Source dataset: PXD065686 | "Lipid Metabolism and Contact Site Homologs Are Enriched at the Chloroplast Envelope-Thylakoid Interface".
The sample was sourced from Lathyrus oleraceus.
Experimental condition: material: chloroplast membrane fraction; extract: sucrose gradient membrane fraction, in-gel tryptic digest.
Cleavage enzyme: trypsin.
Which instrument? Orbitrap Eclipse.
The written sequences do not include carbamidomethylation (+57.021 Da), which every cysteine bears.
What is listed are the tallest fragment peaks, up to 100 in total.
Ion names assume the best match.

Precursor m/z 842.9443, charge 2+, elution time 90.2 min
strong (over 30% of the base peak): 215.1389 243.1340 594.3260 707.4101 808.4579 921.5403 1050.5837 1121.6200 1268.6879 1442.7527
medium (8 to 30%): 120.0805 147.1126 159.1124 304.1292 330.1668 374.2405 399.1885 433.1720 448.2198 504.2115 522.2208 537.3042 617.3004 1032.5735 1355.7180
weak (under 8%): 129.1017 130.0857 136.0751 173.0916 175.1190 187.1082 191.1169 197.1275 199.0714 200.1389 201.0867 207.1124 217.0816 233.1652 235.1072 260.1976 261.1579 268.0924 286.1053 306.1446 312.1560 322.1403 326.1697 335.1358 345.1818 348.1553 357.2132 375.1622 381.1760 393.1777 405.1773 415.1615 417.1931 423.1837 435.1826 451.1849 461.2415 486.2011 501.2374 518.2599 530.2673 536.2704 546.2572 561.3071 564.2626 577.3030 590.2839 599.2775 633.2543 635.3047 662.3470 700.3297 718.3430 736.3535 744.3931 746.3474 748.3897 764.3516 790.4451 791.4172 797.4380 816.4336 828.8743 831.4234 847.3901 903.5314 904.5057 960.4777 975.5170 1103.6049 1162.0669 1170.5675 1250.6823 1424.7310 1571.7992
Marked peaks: y1 +K = 147.1126; y2 +L = 260.1976; y3 +N = 374.2405; y4 +Y = 537.3042; y5 +G = 594.3260; y6 +L = 707.4101; y7 +T = 808.4579; y8 +L = 921.5403; y9 +E = 1050.5837; y10 +A = 1121.6200; y11 +F = 1268.6879; y12 +S = 1355.7180; y13 +S = 1442.7527; y14 +E = 1571.7992; b2 +IE = 243.1340; b3 +S = 330.1668; b5 +SF = 564.2626; b6 +A = 635.3047; b7 +E = 764.3516; y1-H2O = 129.1017; y1-NH3 = 130.0857; y3-NH3 = 357.2132; y5-NH3 = 577.3030; y7-H2O = 790.4451; y8-H2O = 903.5314; y9-H2O = 1032.5735; y10-H2O = 1103.6049; y11-H2O = 1250.6823; y13-H2O = 1424.7310; b3-H2O = 312.1560; b4-H2O = 399.1885; b5-H2O = 546.2572; a2 = 215.1389; a5 = 536.2704; a7 = 736.3535; int. AE-CO = 173.0916; int. ES-H2O = 199.0714; int. AE = 201.0867; int. SF-CO = 207.1124; int. ES = 217.0816; int. SF = 235.1072; int. SSF-H2O = 304.1292; int. SFA = 306.1446; int. SSF = 322.1403; int. GYN = 335.1358; int. FAE = 348.1553; int. SSFA = 393.1777; int. LGYN = 448.2198; int. ESSF = 451.1849; int. FAEL = 461.2415; imm(F) = 120.0805; imm(Y) = 136.0751
First choice: IESSFAELTLGYNLK
Est. probability: 0.99
PTMs: none
Precursor mass error: +1.2 ppm
Share of listed intensity explained: 80%
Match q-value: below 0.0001
Order not shown by the fragments: none